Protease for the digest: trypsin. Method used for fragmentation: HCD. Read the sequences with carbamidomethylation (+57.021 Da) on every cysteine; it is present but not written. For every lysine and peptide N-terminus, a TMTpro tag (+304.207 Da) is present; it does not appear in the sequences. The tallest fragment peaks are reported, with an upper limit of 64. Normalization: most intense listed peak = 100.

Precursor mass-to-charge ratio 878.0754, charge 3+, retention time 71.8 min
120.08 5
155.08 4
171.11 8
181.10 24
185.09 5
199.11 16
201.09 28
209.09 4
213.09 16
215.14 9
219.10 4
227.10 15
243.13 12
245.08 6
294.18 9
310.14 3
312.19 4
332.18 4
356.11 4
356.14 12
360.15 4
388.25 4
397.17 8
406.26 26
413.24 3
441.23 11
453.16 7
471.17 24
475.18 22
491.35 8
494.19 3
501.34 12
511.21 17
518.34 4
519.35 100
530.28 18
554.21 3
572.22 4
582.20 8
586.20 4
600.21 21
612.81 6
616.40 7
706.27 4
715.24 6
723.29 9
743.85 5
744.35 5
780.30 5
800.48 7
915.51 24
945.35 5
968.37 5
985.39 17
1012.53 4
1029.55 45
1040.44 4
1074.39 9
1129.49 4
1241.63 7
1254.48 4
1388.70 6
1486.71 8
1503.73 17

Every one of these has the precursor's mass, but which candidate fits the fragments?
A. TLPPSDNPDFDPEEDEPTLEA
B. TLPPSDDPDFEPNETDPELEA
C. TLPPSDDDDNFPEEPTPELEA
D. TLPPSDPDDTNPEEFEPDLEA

The peptide is TLPPSDNPDFDPEEDEPTLEA (A). b and y ions with a match: 13 for A, 7 for B, 7 for C and 7 for D.

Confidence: 0.99
Marked peaks:
219.10 → y2
332.18 → y3
530.28 → y5
1129.49 → y10
406.26 → b1
519.35 → b2
616.40 → b3
800.48 → b5
915.51 → b6
1029.55 → b7
1241.63 → b9
1388.70 → b10
1503.73 → b11
201.09 → y2-H2O
501.34 → b2-H2O
1012.53 → b7-NH3
1486.71 → b11-NH3
491.35 → a2
171.11 → int(PT-CO)
181.10 → int(PT-H2O)
185.09 → int(PS)
199.11 → int(PT)
209.09 → int(PE-H2O)
213.09 → int(PD)
215.14 → int(TL)
227.10 → int(PE)
243.13 → int(LE)
245.08 → int(ED)
294.18 → int(PTL-H2O)
312.19 → int(PTL)
356.14 → int(PEE)
360.15 → int(PDF)
397.17 → int(PPSD)
441.23 → int(EPTL)
471.17 → int(DPEE)
475.18 → int(PDFD)
511.21 → int(PPSDN)
600.21 → int(PEEDE)
120.08 → imm F